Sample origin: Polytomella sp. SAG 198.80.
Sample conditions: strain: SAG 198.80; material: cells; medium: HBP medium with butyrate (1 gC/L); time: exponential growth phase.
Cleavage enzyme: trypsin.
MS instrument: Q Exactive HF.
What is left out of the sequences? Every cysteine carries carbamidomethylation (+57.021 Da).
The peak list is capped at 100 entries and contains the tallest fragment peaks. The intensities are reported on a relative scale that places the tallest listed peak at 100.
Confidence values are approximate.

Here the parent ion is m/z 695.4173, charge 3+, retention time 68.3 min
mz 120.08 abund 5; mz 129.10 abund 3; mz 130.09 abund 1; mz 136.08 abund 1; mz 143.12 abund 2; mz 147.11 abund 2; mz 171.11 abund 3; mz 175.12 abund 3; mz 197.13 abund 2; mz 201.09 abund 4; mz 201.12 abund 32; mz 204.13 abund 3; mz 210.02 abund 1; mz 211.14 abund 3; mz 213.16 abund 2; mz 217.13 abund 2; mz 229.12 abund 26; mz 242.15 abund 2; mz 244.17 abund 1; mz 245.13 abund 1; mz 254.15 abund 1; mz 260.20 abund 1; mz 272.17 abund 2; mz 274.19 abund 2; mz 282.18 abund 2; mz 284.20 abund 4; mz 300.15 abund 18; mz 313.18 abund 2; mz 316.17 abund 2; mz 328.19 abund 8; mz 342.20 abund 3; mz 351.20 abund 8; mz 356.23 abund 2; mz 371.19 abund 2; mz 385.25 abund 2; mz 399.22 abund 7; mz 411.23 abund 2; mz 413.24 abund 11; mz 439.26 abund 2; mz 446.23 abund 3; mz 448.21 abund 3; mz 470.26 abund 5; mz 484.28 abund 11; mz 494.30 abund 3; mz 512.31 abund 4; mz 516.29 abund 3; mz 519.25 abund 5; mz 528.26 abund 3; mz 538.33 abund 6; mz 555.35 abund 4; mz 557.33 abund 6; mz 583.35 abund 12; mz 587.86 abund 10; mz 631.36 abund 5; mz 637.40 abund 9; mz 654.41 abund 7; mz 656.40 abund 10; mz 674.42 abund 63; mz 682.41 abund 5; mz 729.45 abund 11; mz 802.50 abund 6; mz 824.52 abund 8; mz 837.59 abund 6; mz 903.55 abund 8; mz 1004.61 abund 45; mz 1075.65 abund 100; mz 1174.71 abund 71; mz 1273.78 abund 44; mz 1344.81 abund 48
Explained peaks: 147.11 is y1 +K | 204.13 is y2 +G | 351.20 is y3 +F | 674.42 is y6 +PLI | 1004.61 is y9 +TTK | 1075.65 is y10 +A | 538.33 is y10^2 | 1174.71 is y11 +V | 587.86 is y11^2 | 1273.78 is y12 +V | 637.40 is y12^2 | 1344.81 is y13 +A | 729.45 is y14^2 +I | 229.12 is b2 +DL | 328.19 is b3 +V | 399.22 is b4 +A | 528.26 is b5 +E | 129.10 is y1-H2O | 130.09 is y1-NH3 | 494.30 is y9-NH3^2 | 201.12 is a2 | 143.12 is internal-VA-CO | 171.11 is internal-VA | 211.14 is internal-PL | 213.16 is internal-LV | 284.20 is internal-LVA | 300.15 is internal-VAE | 342.20 is internal-EVI | 413.24 is internal-LVAE | 120.08 is immonium F
Candidate: DLVAEVIAVVATTKPLIFGK
Confidence in the match: 0.99
Alternative assignments: none found
Formula: C98H166N22O27
Precursor mass error: +0.4 ppm
Bond coverage: 14 of 19
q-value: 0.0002
Protein: Group 1 truncated hemoglobin (PPAR00522_LOCUS21162, A0A7S0VKG0)
Observed mass: 2083.230 Da